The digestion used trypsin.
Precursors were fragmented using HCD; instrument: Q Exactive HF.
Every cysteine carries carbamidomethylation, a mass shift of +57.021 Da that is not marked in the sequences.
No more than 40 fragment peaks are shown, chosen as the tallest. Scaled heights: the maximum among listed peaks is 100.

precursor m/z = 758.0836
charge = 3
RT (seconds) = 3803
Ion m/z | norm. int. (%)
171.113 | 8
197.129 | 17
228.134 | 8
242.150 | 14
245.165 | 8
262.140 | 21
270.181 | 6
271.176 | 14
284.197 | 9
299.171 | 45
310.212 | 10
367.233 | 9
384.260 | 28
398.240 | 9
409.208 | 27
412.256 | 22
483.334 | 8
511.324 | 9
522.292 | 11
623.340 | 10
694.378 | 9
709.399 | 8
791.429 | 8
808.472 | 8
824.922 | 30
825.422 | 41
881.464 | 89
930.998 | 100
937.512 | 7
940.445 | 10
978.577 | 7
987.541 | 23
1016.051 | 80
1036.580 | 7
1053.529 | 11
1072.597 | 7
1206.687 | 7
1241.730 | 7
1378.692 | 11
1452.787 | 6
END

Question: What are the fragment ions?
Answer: [(171.113, "int LG"), (228.134, "int IN"), (242.150, "b3"), (262.140, "y2"), (270.181, "int GLV"), (271.176, "a4"), (284.197, "int LGL"), (299.171, "b4"), (384.260, "a5"), (409.208, "y3"), (412.256, "b5"), (511.324, "b6"), (522.292, "y4"), (623.340, "y5"), (694.378, "y6"), (824.922, "y14(2+)"), (825.422, "y7"), (881.464, "y15(2+)"), (930.998, "y16(2+)"), (940.445, "y8"), (987.541, "y17(2+)"), (1016.051, "y18(2+)"), (1053.529, "y9"), (1072.597, "y19(2+)"), (1378.692, "y12")]

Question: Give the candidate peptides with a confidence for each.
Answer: GALGLVINRPIDIDMATLFDK (confidence 0.99)

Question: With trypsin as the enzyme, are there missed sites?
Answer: Missed sites: 0.

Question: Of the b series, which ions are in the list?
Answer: b3, b4, b5 and b6.

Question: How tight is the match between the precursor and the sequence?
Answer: Referenced to the computed m/z of 758.0838, the error is -0.3 ppm.

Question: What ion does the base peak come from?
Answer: m/z 930.998 = y16(2+); the last 16 residues (VINRPIDIDMATLFDK), charge 2+.